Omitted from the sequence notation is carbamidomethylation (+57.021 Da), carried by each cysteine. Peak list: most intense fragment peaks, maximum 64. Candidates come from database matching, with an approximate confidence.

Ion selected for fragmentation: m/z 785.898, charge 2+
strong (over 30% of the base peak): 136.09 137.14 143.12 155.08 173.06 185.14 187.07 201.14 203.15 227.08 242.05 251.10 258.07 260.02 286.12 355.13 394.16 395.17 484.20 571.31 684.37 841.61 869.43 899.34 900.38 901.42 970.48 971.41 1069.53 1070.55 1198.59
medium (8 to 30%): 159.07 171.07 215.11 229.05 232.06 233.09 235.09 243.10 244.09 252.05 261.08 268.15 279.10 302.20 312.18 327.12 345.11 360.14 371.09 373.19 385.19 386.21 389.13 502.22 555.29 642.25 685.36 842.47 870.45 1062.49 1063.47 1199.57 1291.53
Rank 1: DGSLEVTGQLGEVMK(+8)
Estimated probability: 0.99
Formula: C59[13C]6H111N15[15N]2O25S
Theoretical neutral mass: 1569.7800 Da
Precursor neutral mass: 1569.781 Da
Stretches of unproven order: D1-G2, G8-Q9, G11-E12
Matched peaks:
155.08  y_1+
286.12  y_2+
385.19  y_3+
571.31  y_5+
684.37  y_6+
869.43  y_8+
970.48  y_9+
1069.53  y_10+
1198.59  y_11+
173.06  b_2+
260.02  b_3+
373.19  b_4+
502.22  b_5+
137.14  y_1-H2O+
268.15  y_2-H2O+
242.05  b_3-H2O+
355.13  b_4-H2O+
484.20  b_5-H2O+
232.06  a_3+
345.11  a_4+
870.45  y_8+ M+1
971.41  y_9+ M+1
1070.55  y_10+ M+1
1199.57  y_11+ M+1

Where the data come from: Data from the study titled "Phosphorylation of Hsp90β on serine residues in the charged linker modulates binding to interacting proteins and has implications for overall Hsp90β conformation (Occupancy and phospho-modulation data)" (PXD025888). The origin of the sample is Homo sapiens. The spectra were recorded on Orbitrap Fusion. Fragments were measured at unit resolution, so match them within 0.5 m/z.